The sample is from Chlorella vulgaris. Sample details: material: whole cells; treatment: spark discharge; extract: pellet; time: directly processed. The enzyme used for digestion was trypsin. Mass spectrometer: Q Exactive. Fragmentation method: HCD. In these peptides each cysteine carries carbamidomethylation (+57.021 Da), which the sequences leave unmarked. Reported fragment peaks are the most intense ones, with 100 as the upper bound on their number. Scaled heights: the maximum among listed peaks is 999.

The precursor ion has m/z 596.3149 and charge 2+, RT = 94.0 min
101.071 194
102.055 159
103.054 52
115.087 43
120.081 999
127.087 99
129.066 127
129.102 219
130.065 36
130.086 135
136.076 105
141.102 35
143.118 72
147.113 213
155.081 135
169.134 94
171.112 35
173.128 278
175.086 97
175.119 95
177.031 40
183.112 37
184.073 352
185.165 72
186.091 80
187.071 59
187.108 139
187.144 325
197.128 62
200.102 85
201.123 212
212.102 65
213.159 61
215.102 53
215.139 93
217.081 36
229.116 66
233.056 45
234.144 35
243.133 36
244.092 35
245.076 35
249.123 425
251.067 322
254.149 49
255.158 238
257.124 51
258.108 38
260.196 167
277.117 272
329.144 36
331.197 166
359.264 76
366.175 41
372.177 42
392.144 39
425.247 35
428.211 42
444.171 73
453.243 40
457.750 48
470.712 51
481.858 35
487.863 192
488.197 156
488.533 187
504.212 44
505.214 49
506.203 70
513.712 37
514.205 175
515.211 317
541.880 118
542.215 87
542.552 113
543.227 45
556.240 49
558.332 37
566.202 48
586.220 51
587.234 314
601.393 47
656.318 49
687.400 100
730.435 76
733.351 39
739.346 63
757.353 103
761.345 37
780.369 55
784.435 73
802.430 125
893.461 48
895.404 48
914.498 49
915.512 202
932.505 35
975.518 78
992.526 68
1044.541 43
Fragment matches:
  147.113 y1
  260.196 y2
  359.264 y3
  687.400 y6
  802.430 y7
  915.512 y8
  277.117 b2
  129.102 y1-H2O
  130.086 y1-NH3
  249.123 a2
  329.144 AQE internal
  428.211 LDAQ internal
  444.171 DAQE internal
  101.071 imm(Q)
  102.055 imm(E)
  120.081 imm(F)
Suggested sequence: FELDAQEVLK
Posterior probability: 0.99
Precursor mass error: -2.6 ppm
Share of listed intensity explained: 31%
Bond coverage: 6 of 9
Protein match: phosphoglucomutase (alpha-D-glucose-1,6-bisphosphate-dependent) (D9Q98_001983, A0A9D4TVC9)
Location: 585-594
Species: Chlorella vulgaris
Neutral mass: 1190.615 Da